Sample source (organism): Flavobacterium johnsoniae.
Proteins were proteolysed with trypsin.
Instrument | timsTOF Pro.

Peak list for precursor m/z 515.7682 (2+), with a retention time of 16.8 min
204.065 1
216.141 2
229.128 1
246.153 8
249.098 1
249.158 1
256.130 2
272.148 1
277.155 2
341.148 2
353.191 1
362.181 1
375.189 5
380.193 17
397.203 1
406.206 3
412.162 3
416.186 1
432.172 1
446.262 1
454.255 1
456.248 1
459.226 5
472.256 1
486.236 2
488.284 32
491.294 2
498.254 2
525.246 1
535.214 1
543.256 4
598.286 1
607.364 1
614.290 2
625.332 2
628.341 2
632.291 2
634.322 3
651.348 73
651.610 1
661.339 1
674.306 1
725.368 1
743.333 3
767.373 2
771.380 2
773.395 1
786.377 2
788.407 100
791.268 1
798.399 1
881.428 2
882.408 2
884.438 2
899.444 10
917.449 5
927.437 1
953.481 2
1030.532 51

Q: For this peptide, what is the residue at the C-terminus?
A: Arginine, i.e. R.

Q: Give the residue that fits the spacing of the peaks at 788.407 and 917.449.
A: Gap: 129.042 | Match: glutamate (E) | Residue mass: 129.043

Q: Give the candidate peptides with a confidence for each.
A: LEHYLEAR
Probability: 0.99

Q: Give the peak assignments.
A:
246.15	y2 +AR
488.28	y4 +LE
651.35	y5 +Y
788.41	y6 +H
917.45	y7 +E
459.23	y7 2+
380.19	b3 +LEH
543.26	b4 +Y
229.13	y2-NH3
634.32	y5-NH3
771.38	y6-NH3
899.44	y7-H2O
362.18	b3-H2O
525.25	b4-H2O
767.37	b6-H2O
1030.53	p
249.16	int. YL-CO
277.16	int. YL

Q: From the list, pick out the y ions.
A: y2, y4, y5, y6 and y7.